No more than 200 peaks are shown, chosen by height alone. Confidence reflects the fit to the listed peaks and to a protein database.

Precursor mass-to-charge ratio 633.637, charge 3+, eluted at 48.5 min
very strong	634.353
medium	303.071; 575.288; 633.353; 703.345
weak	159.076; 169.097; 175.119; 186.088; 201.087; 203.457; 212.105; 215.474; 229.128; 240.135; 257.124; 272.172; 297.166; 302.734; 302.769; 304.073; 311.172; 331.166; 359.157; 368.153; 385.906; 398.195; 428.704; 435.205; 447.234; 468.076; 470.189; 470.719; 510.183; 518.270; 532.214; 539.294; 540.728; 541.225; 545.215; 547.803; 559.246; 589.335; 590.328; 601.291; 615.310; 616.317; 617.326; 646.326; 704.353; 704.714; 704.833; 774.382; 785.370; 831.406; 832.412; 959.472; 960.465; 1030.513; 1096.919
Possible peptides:
#1 SAEAEAAPAAAGAGAGAGAGSAGR (confidence 0.99)
Bonds covered: 13 of 23
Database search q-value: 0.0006
Protein: Uncharacterized protein (CHLRE_13g584500v5, A8HUB6)
Location: 204-227
Species: Chlamydomonas reinhardtii
Neutral mass: 1897.889 Da
Order taken from the database: S1-A2, E3-A4, E5-A6, A7-A10, G12-A13, G20-G23
Ions assigned: 175.119 y1; 447.234 y5; 518.270 y6; 575.288 y7; 646.326 y8; 703.345 y9; 774.382 y10; 831.406 y11; 959.472 y13; 1030.513 y14; 159.076 b2; 359.157 b4; 559.246 b6; 470.189 b5-18; 169.097 internal AP; 186.088 internal GAG; 201.087 internal AE; 240.135 internal AAP; 257.124 internal AGAG; 311.172 internal AAPA; 704.353 y9+i; 832.412 y11+i

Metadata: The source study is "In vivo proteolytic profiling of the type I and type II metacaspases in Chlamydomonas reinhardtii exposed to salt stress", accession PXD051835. Sample organism: Chlamydomonas reinhardtii. Sample conditions: material: cells; extract: N-terminal peptides enriched by strong cation exchange; mix: wild type (light label) and metacaspase mutant (heavy label). The proteins were cleaved with trypsin. Instrument: Q Exactive HF, HCD.